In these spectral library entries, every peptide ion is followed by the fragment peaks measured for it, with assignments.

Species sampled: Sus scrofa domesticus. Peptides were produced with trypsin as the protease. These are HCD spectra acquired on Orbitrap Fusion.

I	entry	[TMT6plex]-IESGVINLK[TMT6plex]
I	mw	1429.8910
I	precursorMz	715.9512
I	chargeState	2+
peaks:
101.484 : 2
102.055 : 3 (immonium E)
102.070 : 2
110.071 : 5
115.469 : 3
116.071 : 3
120.081 : 6
134.889 : 3
136.076 : 6
140.004 : 3
144.278 : 3
147.027 : 3
159.091 : 4
161.644 : 3
168.767 : 3
171.831 : 3
173.149 : 5
173.486 : 7
173.495 : 54
175.118 : 10
185.461 : 3
201.697 : 3
215.491 : 4
226.081 : 4
230.157 : 4
230.169 : 100 (cleaved tag)
248.180 : 25
280.219 : 5
294.218 : 5
315.259 : 13 (a_1)
329.755 : 8
343.254 : 20 (b_1)
343.275 : 4
343.751 : 5
355.333 : 4
376.275 : 36 (y_1)
403.765 : 5
427.814 : 6
441.811 : 10
444.303 : 7 (a_2)
461.194 : 4
472.296 : 14 (b_2)
489.358 : 12 (y_2)
559.329 : 5 (b_3)
571.339 : 4
586.378 : 4 (y_3-17)
591.039 : 5
603.400 : 20 (y_3)
616.348 : 11 (b_4)
687.420 : 7
707.939 : 4
720.445 : 6
828.501 : 8 (b_6)
872.577 : 6 (y_6)
942.543 : 10 (b_7)
959.604 : 8 (y_7)
1023.567 : 4
1088.647 : 11 (y_8)
1272.765 : 5
1273.766 : 11
1274.769 : 13
1302.286 : 4
Match confidence: confident

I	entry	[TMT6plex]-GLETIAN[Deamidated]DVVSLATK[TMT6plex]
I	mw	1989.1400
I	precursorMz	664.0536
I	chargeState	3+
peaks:
104.053 : 18
110.071 : 8
120.081 : 86
136.075 : 12
171.112 : 9
173.128 : 9
173.493 : 100
175.119 : 40
201.123 : 11
230.077 : 12
230.170 : 48 (cleaved tag)
232.140 : 16
248.180 : 28
295.680 : 10
301.207 : 12
302.098 : 14 (internal AN[Deamidated]D)
326.171 : 9
329.146 : 8
356.120 : 10
361.183 : 12
376.275 : 69 (y_1)
407.747 : 9
433.298 : 10
451.229 : 17
473.328 : 20
477.323 : 38 (y_2)
489.270 : 33
489.360 : 9
490.224 : 11
505.265 : 13
548.361 : 41 (y_3)
554.347 : 8
564.314 : 35
574.358 : 15
589.294 : 13
590.342 : 10
602.353 : 57
618.331 : 67
622.308 : 26
630.365 : 29 (b_4)
660.332 : 22
661.443 : 9 (y_4)
679.342 : 16
721.374 : 8
731.368 : 31
733.392 : 21
743.449 : 33 (b_5)
748.475 : 22 (y_5)
749.371 : 81
776.360 : 8
793.382 : 38
814.493 : 10 (b_6)
830.435 : 28
847.437 : 11
847.546 : 8 (y_6)
848.438 : 44
892.451 : 39
916.458 : 10
934.466 : 12
961.524 : 9
1039.518 : 13
1044.541 : 63 (b_8)
1131.599 : 11
1143.607 : 11 (b_9)
Match confidence: confident

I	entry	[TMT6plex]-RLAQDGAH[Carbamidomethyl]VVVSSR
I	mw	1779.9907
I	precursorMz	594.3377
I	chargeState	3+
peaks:
101.071 : 3 (immonium Q)
110.071 : 19 (immonium H)
136.076 : 4
158.092 : 5 (y_1-17)
167.092 : 40
173.486 : 3
173.496 : 12
175.119 : 24 (y_1)
178.061 : 4
195.087 : 8
230.170 : 22 (cleaved tag)
247.177 : 4
248.180 : 100
249.098 : 3
267.109 : 4
314.136 : 4
323.146 : 3 (internal GAH[Carbamidomethyl])
332.155 : 3 (y_3-17)
335.149 : 3
344.250 : 3
345.197 : 3
349.183 : 3 (y_3)
355.069 : 4
365.238 : 3
376.276 : 7
379.211 : 10
407.242 : 8 (b_5^2)
420.738 : 6 (y_7^2)
435.753 : 3 (b_6^2)
448.251 : 6 (y_4)
454.263 : 11
457.274 : 3
463.309 : 3
471.271 : 3 (b_7^2)
484.767 : 3 (y_9^2)
501.309 : 4
516.297 : 12
546.312 : 3
547.319 : 20 (y_5)
554.313 : 16
559.799 : 5 (b_8-17^2)
568.312 : 12 (b_8^2)
588.331 : 3 (p-18^3)
588.664 : 5 (p-17^3)
603.848 : 3
617.847 : 4 (b_9^2)
629.380 : 5
646.387 : 17 (y_6)
654.331 : 5
685.745 : 3
693.304 : 4
719.857 : 3
757.444 : 3
768.368 : 11
813.391 : 3
813.475 : 6 (b_5)
813.895 : 3
840.466 : 3 (y_7)
851.377 : 3
870.500 : 3 (b_6)
913.540 : 9 (a_7)
941.534 : 9 (b_7)
968.526 : 5 (y_9)
1009.378 : 3
Match confidence: fairly confident